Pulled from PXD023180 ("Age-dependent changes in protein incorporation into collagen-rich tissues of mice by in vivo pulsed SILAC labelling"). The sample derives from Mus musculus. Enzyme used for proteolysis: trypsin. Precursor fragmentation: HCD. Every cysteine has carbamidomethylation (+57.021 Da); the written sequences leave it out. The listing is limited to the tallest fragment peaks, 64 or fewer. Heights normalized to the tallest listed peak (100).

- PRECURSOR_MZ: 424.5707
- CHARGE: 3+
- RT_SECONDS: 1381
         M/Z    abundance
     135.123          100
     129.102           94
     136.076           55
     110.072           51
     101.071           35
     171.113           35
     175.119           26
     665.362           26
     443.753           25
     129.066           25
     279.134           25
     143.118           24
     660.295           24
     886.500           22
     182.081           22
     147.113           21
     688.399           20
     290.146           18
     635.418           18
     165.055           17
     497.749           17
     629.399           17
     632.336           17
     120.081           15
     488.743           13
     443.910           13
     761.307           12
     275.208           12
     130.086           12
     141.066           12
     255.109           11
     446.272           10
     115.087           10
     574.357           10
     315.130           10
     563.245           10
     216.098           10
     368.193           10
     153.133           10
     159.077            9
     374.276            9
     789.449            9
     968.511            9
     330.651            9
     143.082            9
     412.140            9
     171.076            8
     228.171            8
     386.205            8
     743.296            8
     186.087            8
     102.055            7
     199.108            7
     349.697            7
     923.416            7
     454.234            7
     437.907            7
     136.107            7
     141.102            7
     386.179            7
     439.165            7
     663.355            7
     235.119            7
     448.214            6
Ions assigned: y(1) +K (147.113), y(2) +K (275.208), y(3) +V (374.276), y(5) +AE (574.357), y(6) +N (688.399), y(7) +T (789.449), y(8) +P (886.500), y(8)^2+ (443.753), b(2) +LG (171.113), b(4) +TN (386.205), y(1)-H2O (129.102), y(1)-NH3 (130.086), b(4)-H2O (368.193), a(2) (143.118), imm E (102.055)
Plausible peptides:
* LGTNPTNAEVKK 99%
PTMs: none; Molecular formula: C54H94N16O19; Calculated mass: 1270.6881 Da; Matched intensity: 29%; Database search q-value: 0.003; Taxon: Mus musculus; Peptide ends: one end was not made by the enzyme